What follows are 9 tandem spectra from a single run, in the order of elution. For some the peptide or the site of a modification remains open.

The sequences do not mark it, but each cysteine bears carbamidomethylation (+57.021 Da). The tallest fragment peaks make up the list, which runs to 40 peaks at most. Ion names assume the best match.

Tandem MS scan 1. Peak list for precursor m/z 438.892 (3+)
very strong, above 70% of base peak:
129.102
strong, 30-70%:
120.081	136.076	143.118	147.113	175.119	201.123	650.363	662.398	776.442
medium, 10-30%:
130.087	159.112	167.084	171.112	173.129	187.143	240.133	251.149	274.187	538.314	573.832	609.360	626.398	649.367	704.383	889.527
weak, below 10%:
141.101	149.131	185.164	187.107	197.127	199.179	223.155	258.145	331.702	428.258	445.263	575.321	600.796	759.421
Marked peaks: 175.119 y(1), 704.383 y(5), 600.796 y(9)²⁺, 201.123 b(2), 173.129 a(2), 120.081 immonium F, 136.076 immonium Y
Interpretation: LSDFFKTHYR via the M+1 peak (prob. 0.40)
Precursor neutral mass: 1313.654 Da (M+1 peak)

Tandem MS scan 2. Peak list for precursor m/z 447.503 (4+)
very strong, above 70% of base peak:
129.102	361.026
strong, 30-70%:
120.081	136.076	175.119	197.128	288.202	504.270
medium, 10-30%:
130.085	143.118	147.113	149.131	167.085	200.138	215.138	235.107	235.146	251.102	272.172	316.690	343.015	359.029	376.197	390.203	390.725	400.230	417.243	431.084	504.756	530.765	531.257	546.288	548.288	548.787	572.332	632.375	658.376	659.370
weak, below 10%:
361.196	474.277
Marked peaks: 175.119 y(1), 361.196 y(2), 474.277 y(3), 572.332 y(9)²⁺
Interpretation: LSSVQQILQLSDLWR via the M+1 peak (prob. 0.45)
Precursor neutral mass: 1785.983 Da (M+1 peak)

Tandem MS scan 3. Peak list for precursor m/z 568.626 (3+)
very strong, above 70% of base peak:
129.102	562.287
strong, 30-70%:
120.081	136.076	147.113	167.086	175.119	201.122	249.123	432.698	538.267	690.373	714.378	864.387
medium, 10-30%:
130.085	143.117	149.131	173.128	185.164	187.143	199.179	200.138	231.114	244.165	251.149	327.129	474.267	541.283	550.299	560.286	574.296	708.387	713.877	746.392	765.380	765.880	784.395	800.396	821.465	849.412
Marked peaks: 147.113 y(1), 538.267 y(4), 864.387 y(7), 432.698 y(7)²⁺, 713.877 y(12)²⁺, 129.102 y(1)-H2O, 130.085 y(1)-NH3, 474.267 y(4)-CH4SO, 800.396 y(7)-CH4SO, 708.387 b(6)-H2O, 821.465 b(7)-H2O, 574.296 b(10)-H2O²⁺, 249.123 a(2), 562.287 parent-H2O³⁺, 327.129 internal-PND, 120.081 immonium F, 714.378 y(12)²⁺+i
Interpretation: EFALKHLPNDPM(ox)FK via the M+1 peak (prob. 0.85)
Molecular formula: C79H119N19O21S
Calculated monoisotopic mass: 1701.8549 Da
Share of listed intensity explained: 54%
Precursor neutral mass: 1702.856 Da (M+1 peak)

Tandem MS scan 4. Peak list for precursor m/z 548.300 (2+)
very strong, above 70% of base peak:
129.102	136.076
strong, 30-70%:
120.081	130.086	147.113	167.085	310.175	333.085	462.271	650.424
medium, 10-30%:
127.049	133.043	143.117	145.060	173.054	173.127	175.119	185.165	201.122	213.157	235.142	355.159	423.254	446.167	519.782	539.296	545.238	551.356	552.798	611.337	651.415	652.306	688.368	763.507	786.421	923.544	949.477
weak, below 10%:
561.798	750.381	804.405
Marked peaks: 147.113 y(1), 310.175 y(2), 423.254 y(3), 551.356 y(4), 650.424 y(5), 763.507 y(6), 923.544 y(7), 462.271 y(7)²⁺, 519.782 y(8)²⁺, 173.054 b(2), 333.085 b(3), 446.167 b(4), 545.238 b(5), 786.421 b(7), 949.477 b(8), 129.102 y(1)-H2O, 130.086 y(1)-NH3, 145.060 a(2), 539.296 parent-H2O²⁺, 185.165 internal-LV-CO, 213.157 internal-LV, 133.043 immonium C(cam), 136.076 immonium Y
Interpretation: GDCLVKIYK (prob. 0.90)
Molecular formula: C49H82N12O14S
Calculated monoisotopic mass: 1094.5794 Da
Share of listed intensity explained: 71%
Precursor neutral mass: 1094.585 Da
Specificity: one end was not made by the enzyme

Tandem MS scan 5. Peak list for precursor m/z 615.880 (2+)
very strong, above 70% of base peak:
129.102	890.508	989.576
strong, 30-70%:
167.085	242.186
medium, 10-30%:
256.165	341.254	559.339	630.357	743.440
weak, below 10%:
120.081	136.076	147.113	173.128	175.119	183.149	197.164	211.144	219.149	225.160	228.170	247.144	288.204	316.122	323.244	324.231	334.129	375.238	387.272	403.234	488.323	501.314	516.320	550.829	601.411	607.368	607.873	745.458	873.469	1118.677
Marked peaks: 175.119 y(1), 288.204 y(2), 387.272 y(3), 501.314 y(4), 630.357 y(5), 743.440 y(6), 890.508 y(7), 989.576 y(8), 559.339 y(9)²⁺, 242.186 b(2), 341.254 b(3), 488.323 b(4), 601.411 b(5), 550.829 y(9)-NH3²⁺, 225.160 b(2)-NH3, 323.244 b(3)-H2O, 324.231 b(3)-NH3, 607.368 parent-NH3²⁺, 219.149 internal-VF-CO, 228.170 internal-KV, 247.144 internal-VF, 375.238 internal-KVF, 120.081 immonium F, 607.873 parent-NH3²⁺+i
Interpretation: LKVFLENVIR (prob. 0.99)
Molecular formula: C58H99N15O14
Calculated monoisotopic mass: 1229.7496 Da
Share of listed intensity explained: 67%
Precursor neutral mass: 1229.745 Da
Specificity: one end was not made by the enzyme

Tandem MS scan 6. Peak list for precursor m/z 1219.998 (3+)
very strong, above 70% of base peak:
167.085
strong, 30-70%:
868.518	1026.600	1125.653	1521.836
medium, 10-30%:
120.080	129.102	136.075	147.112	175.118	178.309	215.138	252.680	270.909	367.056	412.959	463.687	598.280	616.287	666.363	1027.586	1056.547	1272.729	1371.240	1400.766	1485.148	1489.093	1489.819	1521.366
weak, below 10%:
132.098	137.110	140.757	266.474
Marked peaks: 175.118 y(1), 868.518 y(8), 1026.600 y(10), 1125.653 y(11), 1272.729 y(12), 1400.766 y(14), 1521.366 y(31)²⁺, 215.138 b(2), 616.287 b(7), 598.280 b(7)-H2O, 1521.836 b(16)-NH3, 120.080 immonium F
Interpretation: LTGADGTPPGFLLKAVIGM(ox)TAGATGAFVGTPAEVALIR via the M+1 peak (prob. 0.55)
Precursor neutral mass: 3656.972 Da (M+1 peak)

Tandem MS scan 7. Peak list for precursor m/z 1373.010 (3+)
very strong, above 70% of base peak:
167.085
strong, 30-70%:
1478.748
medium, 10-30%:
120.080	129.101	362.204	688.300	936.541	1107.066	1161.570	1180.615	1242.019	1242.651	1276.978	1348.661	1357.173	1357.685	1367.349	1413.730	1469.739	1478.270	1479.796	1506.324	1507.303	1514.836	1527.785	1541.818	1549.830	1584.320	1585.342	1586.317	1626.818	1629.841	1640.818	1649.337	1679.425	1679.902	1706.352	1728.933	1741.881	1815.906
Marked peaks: 362.204 y(3), 936.541 y(8), 1180.615 y(10), 1541.818 y(13), 1357.173 y(23)²⁺, 1413.730 y(24)²⁺, 1478.270 y(25)²⁺, 1527.785 y(26)²⁺, 1584.320 y(27)²⁺, 1706.352 y(29)²⁺, 1741.881 y(30)²⁺, 1348.661 y(23)-NH3²⁺, 1469.739 y(25)-NH3²⁺, 688.300 b(7)-NH3, 129.101 a(2), 120.080 immonium F, 1357.685 y(23)²⁺+i
Interpretation: GVDNTFADELVELSTALEHQEYITFLEDLKSFVKSQ via the M+1 peak (prob. 0.50); GVDN(deam)TFADELVELSTALEHQEYITFLEDLKSFVKSQ (prob. 0.40)
Precursor neutral mass: 4116.008 Da (M+1 peak)

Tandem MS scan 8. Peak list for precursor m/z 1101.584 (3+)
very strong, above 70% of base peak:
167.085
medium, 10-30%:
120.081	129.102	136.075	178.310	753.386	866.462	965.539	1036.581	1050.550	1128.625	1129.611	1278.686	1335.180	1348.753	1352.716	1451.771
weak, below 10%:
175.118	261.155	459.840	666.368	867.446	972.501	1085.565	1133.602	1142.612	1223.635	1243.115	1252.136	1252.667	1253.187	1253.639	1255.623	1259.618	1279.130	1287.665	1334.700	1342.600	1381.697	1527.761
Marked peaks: 1352.716 y(25)²⁺, 129.102 b(2)²⁺, 1527.761 b(28)²⁺, 1252.136 y(23)-NH3²⁺, 136.075 immonium Y
Interpretation: KKPEDSPSDDDVLIVYELTPTAEQKALATK via the M+1 peak (prob. 0.50)
Precursor neutral mass: 3301.730 Da (M+1 peak)

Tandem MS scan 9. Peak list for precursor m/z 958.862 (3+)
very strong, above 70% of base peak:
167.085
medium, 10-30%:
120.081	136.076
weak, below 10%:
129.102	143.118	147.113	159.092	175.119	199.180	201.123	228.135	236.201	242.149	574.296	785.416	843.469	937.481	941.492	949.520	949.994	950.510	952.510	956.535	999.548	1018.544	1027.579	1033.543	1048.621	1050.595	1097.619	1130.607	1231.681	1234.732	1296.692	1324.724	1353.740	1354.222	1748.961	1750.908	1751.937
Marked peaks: 175.119 y(1), 574.296 y(6), 843.469 y(9), 1027.579 y(11), 1231.681 y(13), 1050.595 y(23)²⁺, 120.081 immonium F
Interpretation: SFLQLGAGLSVGLSGLAAGFAIGIVGDAGVR via the M+1 peak (prob. 0.85)
Molecular formula: C130H213N35O38
Calculated monoisotopic mass: 2872.5811 Da
Share of listed intensity explained: 15%
Precursor neutral mass: 2873.564 Da (M+1 peak)

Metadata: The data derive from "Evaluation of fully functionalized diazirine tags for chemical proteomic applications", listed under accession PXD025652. Source organism: Homo sapiens. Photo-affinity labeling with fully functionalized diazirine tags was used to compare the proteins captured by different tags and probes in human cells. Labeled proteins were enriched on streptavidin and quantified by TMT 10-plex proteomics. The enzyme used for digestion was trypsin. MS instrument: Orbitrap Fusion Lumos | fragmentation: HCD.